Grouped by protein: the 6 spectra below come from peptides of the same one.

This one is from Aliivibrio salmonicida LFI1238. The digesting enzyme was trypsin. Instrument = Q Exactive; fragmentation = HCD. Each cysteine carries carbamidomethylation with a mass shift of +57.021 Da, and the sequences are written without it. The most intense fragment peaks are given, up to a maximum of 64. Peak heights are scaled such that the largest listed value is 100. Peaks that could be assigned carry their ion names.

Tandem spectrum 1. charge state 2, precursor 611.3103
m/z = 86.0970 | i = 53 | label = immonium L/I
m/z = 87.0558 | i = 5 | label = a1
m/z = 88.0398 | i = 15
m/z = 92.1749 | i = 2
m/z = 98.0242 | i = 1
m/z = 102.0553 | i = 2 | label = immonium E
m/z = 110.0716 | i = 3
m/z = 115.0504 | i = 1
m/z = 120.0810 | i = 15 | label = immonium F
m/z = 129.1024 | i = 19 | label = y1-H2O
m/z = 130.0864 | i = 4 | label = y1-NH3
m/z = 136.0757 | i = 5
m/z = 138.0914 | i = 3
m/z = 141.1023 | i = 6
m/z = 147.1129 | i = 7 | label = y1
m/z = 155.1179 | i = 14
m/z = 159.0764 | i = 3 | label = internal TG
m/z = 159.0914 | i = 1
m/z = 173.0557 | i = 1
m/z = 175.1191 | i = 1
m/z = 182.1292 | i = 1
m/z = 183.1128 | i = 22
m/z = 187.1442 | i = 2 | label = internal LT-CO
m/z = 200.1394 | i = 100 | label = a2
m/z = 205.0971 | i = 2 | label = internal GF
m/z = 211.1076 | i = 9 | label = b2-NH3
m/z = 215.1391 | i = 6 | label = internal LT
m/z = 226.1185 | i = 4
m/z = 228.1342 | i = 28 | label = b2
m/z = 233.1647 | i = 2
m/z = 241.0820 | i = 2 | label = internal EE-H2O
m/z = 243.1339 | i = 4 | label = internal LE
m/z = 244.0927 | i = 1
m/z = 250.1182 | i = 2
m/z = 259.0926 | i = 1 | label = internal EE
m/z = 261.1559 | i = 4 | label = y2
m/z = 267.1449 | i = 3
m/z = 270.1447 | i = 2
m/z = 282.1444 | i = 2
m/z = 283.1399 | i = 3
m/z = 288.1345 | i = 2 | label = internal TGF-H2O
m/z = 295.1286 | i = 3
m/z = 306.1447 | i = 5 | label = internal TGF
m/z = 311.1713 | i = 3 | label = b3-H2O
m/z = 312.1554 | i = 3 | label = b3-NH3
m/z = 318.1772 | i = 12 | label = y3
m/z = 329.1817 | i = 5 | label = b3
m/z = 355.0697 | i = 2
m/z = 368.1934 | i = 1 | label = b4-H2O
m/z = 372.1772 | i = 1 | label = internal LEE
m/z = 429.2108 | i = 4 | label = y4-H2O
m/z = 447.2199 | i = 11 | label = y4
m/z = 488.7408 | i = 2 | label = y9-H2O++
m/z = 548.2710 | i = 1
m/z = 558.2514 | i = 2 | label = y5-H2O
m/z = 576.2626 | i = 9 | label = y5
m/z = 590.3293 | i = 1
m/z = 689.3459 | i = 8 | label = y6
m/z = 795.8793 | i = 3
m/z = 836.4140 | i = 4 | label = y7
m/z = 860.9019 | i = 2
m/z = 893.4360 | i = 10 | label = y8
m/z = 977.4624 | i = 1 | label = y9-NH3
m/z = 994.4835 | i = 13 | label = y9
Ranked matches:
#1 NLTGFLEEGNK 0.99

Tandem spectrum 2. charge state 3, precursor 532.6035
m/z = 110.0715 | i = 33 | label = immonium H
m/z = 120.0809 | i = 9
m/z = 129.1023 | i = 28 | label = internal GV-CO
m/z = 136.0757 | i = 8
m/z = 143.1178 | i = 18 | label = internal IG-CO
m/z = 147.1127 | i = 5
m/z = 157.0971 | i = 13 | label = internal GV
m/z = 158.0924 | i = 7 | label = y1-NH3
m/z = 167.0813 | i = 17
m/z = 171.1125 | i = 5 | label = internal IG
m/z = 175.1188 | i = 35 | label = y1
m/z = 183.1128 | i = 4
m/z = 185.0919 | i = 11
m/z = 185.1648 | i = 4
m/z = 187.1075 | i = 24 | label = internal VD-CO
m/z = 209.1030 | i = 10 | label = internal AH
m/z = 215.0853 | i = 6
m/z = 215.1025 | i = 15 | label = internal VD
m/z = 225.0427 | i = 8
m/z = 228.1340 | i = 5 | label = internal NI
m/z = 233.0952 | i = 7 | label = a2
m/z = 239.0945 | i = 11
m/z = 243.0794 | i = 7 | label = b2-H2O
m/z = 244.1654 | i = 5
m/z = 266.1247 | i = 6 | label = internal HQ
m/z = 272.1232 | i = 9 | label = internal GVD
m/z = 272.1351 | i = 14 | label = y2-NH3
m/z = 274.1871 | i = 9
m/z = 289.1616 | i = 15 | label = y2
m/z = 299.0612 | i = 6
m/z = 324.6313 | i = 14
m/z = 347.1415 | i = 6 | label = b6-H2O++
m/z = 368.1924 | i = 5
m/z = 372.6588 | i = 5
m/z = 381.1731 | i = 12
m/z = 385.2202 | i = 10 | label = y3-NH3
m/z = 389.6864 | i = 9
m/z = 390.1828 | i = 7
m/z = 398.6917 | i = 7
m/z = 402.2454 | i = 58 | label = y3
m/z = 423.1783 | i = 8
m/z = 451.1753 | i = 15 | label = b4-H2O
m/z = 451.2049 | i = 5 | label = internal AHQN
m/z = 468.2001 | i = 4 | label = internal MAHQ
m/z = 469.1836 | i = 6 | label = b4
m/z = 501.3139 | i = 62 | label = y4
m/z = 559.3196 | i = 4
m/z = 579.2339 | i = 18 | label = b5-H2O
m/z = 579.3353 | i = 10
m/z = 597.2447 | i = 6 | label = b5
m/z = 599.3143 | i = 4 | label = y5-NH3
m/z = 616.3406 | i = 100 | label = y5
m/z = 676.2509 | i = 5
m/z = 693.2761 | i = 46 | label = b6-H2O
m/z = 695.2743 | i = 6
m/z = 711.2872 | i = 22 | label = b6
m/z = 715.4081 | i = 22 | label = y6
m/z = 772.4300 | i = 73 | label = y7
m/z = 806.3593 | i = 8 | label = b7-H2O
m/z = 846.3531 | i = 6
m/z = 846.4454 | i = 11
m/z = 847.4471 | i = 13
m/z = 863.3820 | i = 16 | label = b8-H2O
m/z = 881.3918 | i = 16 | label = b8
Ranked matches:
#1 EMAHQNIGVDVLNR 0.99

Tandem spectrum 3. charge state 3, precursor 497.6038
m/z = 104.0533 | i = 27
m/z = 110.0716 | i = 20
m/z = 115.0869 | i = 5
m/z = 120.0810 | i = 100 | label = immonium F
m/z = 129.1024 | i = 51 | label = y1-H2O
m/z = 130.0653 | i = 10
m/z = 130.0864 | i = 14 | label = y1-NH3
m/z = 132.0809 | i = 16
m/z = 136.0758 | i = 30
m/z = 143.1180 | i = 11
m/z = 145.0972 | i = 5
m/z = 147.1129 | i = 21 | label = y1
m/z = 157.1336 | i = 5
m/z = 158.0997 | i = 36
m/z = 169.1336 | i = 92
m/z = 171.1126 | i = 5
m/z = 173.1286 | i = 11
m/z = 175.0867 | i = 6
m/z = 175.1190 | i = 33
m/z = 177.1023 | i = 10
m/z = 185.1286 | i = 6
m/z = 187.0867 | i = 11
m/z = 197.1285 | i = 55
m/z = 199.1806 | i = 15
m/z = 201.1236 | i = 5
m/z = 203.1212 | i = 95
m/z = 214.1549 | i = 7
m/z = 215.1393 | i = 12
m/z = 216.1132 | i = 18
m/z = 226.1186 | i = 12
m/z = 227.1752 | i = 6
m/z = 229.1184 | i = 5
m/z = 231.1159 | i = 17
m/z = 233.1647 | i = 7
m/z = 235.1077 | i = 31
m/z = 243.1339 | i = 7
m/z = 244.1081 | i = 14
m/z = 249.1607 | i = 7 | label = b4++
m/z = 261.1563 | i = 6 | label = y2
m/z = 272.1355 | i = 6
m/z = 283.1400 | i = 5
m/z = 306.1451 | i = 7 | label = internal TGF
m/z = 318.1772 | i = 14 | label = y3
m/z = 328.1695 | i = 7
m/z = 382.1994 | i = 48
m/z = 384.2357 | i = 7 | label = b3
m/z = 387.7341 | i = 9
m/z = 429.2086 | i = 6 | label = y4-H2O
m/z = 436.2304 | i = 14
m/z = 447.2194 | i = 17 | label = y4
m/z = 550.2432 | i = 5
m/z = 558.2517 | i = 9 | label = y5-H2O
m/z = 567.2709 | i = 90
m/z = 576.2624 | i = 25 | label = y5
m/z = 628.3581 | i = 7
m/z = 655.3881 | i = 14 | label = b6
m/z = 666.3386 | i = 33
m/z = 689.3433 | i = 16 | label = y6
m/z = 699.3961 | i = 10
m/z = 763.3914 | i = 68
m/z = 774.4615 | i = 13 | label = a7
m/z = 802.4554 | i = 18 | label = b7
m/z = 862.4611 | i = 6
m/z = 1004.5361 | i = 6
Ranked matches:
#1 LRNLTGFLEEGNK 0.99

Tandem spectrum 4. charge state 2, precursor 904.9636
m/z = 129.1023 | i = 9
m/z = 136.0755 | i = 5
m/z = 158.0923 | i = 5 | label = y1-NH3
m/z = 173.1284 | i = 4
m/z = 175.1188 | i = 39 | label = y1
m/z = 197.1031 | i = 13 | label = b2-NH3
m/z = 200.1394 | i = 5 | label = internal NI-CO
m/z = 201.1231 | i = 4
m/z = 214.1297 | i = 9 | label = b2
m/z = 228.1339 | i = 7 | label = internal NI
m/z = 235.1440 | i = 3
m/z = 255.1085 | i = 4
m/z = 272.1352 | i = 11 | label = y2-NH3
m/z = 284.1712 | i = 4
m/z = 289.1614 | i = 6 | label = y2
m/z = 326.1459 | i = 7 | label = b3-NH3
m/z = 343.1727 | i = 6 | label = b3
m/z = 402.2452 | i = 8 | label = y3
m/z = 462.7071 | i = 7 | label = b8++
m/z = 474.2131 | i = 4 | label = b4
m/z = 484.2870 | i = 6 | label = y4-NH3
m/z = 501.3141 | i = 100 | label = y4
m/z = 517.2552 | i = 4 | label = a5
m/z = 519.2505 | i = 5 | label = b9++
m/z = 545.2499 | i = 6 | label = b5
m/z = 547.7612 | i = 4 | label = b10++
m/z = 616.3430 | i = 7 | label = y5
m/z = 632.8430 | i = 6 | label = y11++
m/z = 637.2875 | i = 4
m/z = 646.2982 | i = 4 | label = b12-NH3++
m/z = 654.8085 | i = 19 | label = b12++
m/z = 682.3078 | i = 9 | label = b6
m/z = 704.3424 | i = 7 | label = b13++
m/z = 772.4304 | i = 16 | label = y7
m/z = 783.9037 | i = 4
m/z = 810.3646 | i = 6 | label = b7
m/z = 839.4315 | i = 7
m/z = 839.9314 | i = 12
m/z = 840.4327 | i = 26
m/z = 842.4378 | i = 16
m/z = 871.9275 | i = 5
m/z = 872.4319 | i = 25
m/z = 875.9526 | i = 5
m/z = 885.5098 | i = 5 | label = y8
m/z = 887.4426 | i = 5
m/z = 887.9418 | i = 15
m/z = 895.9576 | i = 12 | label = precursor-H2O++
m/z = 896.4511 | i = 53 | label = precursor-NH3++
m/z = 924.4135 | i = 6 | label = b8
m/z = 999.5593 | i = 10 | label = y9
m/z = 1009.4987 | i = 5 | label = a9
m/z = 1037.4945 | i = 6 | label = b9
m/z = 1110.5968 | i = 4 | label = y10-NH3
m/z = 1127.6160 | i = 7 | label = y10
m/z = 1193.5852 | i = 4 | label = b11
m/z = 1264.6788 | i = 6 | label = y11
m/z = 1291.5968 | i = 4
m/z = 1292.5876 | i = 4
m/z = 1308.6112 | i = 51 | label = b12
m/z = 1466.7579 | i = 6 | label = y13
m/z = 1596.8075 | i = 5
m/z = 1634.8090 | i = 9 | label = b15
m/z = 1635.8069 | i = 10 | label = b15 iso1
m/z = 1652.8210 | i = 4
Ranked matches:
#1 GREMAHQNIGVDVLNR 0.99

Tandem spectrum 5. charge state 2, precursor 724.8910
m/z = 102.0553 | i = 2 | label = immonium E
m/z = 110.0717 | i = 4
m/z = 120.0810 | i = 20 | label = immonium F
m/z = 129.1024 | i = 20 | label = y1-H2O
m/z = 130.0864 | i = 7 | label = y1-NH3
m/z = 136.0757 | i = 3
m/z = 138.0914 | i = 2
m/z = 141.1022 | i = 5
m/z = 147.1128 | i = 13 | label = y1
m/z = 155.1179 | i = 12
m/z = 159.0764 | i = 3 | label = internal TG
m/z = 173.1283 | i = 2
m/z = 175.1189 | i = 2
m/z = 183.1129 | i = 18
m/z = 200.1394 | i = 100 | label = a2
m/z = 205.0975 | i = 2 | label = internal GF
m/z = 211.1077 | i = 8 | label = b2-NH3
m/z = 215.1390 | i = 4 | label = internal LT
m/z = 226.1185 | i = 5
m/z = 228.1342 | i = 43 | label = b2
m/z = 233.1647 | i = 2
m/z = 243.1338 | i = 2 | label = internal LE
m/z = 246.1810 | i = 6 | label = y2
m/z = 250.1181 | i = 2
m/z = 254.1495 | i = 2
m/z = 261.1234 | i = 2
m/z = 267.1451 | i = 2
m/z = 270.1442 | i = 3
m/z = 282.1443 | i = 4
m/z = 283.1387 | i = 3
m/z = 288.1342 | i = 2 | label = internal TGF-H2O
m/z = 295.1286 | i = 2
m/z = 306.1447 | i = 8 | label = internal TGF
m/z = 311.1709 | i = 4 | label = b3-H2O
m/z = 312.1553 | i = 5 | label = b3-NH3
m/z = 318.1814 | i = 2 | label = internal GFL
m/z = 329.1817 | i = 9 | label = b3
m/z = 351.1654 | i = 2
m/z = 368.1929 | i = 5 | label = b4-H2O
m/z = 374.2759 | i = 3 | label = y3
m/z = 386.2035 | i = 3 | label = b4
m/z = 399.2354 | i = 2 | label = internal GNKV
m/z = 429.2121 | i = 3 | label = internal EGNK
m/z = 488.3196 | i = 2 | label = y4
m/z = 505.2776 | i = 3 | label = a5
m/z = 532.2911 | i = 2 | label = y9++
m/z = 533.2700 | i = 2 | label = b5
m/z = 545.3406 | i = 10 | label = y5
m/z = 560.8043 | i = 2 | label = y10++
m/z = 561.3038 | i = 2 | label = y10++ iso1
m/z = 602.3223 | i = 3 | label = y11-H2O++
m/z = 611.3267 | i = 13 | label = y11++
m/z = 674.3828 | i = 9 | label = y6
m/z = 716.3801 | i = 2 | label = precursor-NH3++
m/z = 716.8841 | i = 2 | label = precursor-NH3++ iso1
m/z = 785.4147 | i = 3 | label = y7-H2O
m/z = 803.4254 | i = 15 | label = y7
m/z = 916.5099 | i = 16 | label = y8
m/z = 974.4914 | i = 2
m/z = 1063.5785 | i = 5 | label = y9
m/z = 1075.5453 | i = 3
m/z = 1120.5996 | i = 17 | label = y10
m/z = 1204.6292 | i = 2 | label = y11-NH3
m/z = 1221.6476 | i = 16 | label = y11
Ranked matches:
#1 NLTGFLEEGNKVK 0.99

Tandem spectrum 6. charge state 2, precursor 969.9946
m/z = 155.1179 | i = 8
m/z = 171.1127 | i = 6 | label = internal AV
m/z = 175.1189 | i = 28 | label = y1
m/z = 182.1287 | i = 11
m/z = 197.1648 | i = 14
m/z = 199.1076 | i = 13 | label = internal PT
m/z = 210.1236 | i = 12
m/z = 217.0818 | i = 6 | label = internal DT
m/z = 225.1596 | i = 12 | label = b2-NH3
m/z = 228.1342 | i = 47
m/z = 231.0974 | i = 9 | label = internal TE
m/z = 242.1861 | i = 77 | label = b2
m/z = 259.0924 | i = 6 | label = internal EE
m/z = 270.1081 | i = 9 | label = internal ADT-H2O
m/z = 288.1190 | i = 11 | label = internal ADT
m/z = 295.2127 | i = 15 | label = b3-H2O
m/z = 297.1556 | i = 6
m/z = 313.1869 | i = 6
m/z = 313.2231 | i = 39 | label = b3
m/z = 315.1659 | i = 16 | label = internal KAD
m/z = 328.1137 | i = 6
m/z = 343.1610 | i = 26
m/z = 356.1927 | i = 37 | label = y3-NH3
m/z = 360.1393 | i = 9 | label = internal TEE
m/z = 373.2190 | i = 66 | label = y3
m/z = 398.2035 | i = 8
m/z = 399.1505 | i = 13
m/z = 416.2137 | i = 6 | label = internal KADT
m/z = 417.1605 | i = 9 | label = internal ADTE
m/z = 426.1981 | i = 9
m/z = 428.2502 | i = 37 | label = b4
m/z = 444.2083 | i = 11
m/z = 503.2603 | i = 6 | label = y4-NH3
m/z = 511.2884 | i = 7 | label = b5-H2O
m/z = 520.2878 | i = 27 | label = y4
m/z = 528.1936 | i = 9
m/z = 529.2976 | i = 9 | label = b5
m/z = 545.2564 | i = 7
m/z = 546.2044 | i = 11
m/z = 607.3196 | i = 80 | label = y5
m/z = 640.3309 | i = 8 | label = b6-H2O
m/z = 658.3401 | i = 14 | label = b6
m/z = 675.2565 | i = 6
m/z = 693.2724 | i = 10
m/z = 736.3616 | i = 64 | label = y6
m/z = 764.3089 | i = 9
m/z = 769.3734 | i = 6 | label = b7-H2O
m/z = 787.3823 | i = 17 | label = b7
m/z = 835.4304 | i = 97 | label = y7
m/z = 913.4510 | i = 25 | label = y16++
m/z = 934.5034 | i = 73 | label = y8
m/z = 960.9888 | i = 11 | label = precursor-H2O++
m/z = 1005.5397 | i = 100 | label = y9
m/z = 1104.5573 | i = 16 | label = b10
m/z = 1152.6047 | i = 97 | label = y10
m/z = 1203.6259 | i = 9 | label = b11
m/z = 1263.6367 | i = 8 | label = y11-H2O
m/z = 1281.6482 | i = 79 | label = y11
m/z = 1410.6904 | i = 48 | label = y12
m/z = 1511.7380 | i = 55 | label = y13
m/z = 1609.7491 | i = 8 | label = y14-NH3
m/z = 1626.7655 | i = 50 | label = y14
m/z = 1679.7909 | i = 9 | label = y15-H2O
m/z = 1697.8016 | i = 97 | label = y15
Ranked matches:
#1 LKADTEEFAVVESFPTR 0.99

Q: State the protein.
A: Translation initiation factor IF-3 (infC, B6EN33).

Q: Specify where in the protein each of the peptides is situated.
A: LRNLTGFLEEGNK (115-127), NLTGFLEEGNK (117-127), NLTGFLEEGNKVK (117-129), GREMAHQNIGVDVLNR (136-151), EMAHQNIGVDVLNR (138-151), LKADTEEFAVVESFPTR (152-168).

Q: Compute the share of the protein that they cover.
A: They cover 48 of 183 residues (26%).